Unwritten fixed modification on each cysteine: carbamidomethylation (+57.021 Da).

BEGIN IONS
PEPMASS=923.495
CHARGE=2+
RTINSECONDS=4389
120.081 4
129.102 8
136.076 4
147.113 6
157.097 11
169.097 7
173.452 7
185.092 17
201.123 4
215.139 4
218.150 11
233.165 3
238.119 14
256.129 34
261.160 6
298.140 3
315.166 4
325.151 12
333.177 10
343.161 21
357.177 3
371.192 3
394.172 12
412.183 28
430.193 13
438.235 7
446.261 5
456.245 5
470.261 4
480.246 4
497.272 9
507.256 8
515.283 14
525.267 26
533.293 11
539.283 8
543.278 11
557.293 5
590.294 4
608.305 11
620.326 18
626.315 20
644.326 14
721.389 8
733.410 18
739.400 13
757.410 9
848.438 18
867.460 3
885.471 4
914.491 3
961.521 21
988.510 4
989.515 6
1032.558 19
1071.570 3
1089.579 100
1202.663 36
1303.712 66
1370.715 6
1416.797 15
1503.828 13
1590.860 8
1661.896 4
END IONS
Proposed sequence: SPASSITLGALDLSSLDAK
Confidence: 99%
Calculated monoisotopic mass: 1844.9731 Da
Share of listed intensity explained: 85%
Protein: Iron chelate uptake transporter (FeCT) family, ATPase (SMUL_0093, A0AA86AIK7)
Location: 54-72
Ions assigned: {"y1": 147.11, "y2": 218.15, "y3": 333.18, "y4": 446.26, "y5": 533.29, "y6": 620.33, "y7": 733.41, "y8": 848.44, "y9": 961.52, "y10": 1032.56, "y11": 1089.58, "y12": 1202.66, "y13": 1303.71, "y14": 1416.80, "y15": 1503.83, "y16": 1590.86, "y17": 1661.90, "b2": 185.09, "b3": 256.13, "b4": 343.16, "b5": 430.19, "b6": 543.28, "b7": 644.33, "b8": 757.41, "b10": 885.47, "y1-H2O": 129.10, "y2-NH3": 201.12, "y3-H2O": 315.17, "y5-H2O": 515.28, "y11-H2O": 1071.57, "b3-H2O": 238.12, "b4-H2O": 325.15, "b5-H2O": 412.18, "b6-H2O": 525.27, "b7-H2O": 626.32, "b8-H2O": 739.40, "b10-H2O": 867.46, "a2": 157.10, "p-H2O(2+)": 914.49, "PA internal": 169.10, "IT internal": 215.14, "GALD internal": 357.18, "PASSI internal": 456.25, "PASSIT internal": 557.29}

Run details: The study's record names Sulfurospirillum multivorans and Sulfurospirillum cavolei NBRC 109482. Digest: trypsin. Instrument used: Orbitrap Fusion. Fragmentation used: HCD.